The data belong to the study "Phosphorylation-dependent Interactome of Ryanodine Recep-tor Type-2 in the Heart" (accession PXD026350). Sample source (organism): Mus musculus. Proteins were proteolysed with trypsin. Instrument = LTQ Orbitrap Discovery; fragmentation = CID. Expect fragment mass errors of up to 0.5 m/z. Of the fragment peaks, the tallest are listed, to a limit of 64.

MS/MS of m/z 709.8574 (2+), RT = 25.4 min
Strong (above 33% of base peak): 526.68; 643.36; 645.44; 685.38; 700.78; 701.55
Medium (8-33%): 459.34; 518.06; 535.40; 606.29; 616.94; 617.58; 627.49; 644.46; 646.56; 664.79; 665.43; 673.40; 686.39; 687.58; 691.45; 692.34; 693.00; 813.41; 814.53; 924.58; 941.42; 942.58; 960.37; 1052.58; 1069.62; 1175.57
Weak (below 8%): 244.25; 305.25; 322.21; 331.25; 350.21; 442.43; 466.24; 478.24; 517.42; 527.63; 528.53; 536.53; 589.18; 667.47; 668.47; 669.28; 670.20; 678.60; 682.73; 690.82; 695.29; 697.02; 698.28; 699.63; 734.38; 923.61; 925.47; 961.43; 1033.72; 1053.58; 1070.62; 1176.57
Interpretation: WYQQKPEQSPK 0.99
Mods: none | Calculated mass: 1417.6990 Da | Intensity explained: 40% | Neutral mass: 1417.700 Da | Peptide ends: one end was not made by the enzyme | Order not fixed by the main ion series: P6-E7, P10-K11
Ion assignments:
244.25	y2
331.25	y3
459.34	y4
685.38	y6
813.41	y7
941.42	y8
1069.62	y9
535.40	y9^2+
616.94	y10^2+
350.21	b2
478.24	b3
606.29	b4
734.38	b5
960.37	b7
1175.57	b9
667.47	y6-H2O
923.61	y8-H2O
924.58	y8-NH3
1052.58	y9-NH3
589.18	b4-NH3
322.21	a2
700.78	p-H2O^2+
686.39	y6 isotope
814.53	y7 isotope
925.47	y8-NH3 isotope
942.58	y8 isotope
961.43	b7 isotope
1053.58	y9-NH3 isotope
1176.57	b9 isotope